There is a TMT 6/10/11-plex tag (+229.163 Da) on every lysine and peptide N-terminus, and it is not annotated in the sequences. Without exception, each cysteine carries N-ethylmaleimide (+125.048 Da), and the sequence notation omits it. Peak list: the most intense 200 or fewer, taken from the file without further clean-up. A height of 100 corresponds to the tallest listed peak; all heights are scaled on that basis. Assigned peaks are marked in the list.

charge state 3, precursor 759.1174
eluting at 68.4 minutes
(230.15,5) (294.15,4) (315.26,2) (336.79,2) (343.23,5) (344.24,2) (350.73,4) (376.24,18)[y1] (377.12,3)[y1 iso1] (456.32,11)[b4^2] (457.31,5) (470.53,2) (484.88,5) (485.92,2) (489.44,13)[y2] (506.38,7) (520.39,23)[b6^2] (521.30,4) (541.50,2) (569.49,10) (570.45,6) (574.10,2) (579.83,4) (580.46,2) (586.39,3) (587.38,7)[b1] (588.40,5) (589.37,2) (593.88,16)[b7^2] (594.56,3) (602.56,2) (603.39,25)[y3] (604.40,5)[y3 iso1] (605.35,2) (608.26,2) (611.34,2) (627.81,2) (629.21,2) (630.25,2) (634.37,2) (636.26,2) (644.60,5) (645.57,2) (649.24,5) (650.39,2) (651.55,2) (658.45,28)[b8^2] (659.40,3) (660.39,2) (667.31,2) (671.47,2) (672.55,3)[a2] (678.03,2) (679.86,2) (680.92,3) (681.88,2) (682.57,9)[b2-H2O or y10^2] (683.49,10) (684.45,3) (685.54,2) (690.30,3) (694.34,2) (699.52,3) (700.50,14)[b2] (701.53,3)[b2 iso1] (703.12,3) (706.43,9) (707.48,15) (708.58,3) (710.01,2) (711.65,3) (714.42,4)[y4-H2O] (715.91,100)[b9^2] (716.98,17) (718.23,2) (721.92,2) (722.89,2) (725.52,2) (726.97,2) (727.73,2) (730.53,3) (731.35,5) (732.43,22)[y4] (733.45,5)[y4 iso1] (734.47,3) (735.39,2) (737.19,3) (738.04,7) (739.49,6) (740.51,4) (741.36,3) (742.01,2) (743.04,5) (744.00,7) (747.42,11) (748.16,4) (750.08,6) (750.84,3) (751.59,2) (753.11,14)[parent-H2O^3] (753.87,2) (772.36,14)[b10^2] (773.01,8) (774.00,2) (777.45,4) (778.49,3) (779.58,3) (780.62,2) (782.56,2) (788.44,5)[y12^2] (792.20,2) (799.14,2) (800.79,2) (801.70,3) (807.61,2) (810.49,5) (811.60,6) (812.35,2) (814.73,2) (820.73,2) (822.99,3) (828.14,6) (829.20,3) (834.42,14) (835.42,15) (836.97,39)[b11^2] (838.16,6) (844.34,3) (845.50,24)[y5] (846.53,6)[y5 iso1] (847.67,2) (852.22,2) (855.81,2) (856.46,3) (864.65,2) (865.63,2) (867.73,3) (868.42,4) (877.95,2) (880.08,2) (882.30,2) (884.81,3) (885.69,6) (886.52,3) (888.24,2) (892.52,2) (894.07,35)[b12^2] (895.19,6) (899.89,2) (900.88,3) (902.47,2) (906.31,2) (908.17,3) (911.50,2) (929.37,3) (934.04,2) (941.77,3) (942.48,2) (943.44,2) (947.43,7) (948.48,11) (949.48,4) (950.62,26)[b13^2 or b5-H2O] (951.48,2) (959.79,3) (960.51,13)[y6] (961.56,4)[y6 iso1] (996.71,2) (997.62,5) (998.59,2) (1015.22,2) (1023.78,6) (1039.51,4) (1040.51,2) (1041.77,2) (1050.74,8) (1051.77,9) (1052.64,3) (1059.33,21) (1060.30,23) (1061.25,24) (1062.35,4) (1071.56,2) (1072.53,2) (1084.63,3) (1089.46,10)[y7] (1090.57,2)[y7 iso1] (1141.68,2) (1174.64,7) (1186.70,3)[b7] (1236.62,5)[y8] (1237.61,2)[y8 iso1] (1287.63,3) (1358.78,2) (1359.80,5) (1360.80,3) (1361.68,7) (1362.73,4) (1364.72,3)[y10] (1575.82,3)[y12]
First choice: KIPNGAFEDLENLK 99%
Modified residues: only the fixed ones; Chemical formula: C95[13C]12H174N21[15N]3O29; Calculated mass: 2274.3192 Da; Explained intensity: 44%; Backbone bonds with an ion: 11 of 13; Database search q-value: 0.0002; Protein's organism: Mus musculus; Precursor neutral mass: 2274.330 Da

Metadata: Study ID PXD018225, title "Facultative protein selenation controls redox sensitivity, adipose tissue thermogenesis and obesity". Source species: Mus musculus. Protease: trypsin. Run on LTQ Orbitrap Velos, fragmented with CID. Fragment masses are of low resolution, good to about 0.5 m/z.